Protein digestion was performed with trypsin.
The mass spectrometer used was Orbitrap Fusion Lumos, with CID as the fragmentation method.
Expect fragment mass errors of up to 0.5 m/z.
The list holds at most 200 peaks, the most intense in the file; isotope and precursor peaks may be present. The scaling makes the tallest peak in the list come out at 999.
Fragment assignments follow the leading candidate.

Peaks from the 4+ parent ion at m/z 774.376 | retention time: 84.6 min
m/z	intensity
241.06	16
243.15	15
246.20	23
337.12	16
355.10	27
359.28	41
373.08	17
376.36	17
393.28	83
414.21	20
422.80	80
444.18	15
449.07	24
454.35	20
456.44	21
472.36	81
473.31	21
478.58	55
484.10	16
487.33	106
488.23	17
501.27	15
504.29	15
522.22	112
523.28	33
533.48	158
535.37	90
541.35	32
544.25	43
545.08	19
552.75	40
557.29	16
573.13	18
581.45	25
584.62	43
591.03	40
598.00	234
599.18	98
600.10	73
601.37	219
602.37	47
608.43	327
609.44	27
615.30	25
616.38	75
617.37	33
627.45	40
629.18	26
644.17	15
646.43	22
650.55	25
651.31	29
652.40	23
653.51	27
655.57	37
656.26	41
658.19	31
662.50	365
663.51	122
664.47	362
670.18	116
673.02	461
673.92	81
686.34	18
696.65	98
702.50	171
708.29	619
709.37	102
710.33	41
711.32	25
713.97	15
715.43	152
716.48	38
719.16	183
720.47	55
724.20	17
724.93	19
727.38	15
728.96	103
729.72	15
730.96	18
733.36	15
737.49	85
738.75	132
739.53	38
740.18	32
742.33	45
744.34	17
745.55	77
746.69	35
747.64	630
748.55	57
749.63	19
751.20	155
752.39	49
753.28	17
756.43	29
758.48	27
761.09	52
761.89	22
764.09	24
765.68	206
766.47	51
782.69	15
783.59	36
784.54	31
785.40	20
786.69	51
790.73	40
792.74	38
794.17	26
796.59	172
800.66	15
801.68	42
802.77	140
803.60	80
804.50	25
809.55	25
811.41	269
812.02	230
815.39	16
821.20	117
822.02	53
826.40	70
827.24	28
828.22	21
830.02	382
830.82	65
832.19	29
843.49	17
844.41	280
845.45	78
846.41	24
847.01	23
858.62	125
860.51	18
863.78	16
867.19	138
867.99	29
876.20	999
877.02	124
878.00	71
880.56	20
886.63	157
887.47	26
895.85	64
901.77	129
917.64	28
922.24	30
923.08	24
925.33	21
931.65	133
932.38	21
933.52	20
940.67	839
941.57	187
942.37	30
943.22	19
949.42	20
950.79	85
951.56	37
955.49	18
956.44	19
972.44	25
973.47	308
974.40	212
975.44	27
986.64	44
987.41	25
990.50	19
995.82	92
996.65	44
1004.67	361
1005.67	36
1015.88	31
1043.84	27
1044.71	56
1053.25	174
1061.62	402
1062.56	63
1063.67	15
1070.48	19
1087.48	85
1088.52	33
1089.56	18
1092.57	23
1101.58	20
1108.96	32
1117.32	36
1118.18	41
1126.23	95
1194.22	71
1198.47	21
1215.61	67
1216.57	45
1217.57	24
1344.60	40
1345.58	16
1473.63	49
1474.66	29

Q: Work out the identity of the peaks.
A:
876.20	y13(2+)
940.67	y14(2+)
747.64	y11(2+)
708.29	y6
673.02	b9(2+)
1061.62	y16(2+)
830.02	b12(2+)
662.50	y9(2+)
1004.67	y15(2+)
608.43	b8(2+)
973.47	b6
844.41	b5
811.41	y12(2+)
598.00	y8(2+)
601.37	b3
974.40	b6 13C
719.16	y10(2+)
533.48	y7(2+)
886.63	b13(2+)
751.20	y17(3+)
715.43	b4
931.65	y14-H2O(2+)
670.18	y15(3+)
522.22	y4
709.37	y6 13C
1126.23	y17(2+)
1087.48	b7
737.49	b10(2+)
950.79	b14(2+)
393.28	y3
472.36	b2
845.45	b5 13C
1215.61	b8
1473.63	b10
602.37	b3 13C
1216.57	b8 13C
359.28	b1
1344.60	b9
716.48	b4 13C
1088.52	b7 13C
523.28	y4 13C
651.31	y5
1474.66	b10 13C
246.20	y2
473.31	b2 13C
1345.58	b9 13C

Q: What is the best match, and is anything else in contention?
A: [+229.1629]-ELENEENQEEQGLEEK[+229.1629]GEEFAR
Posterior probability: 0.99
Next best: -

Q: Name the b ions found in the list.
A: b1, b2, b3, b4, b5, b6, b7, b8, b9, b10, b12, b13 and b14.

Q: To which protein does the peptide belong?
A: Protein NOXP20 (FAM114A1, Q8IWE2), residues 346 to 367.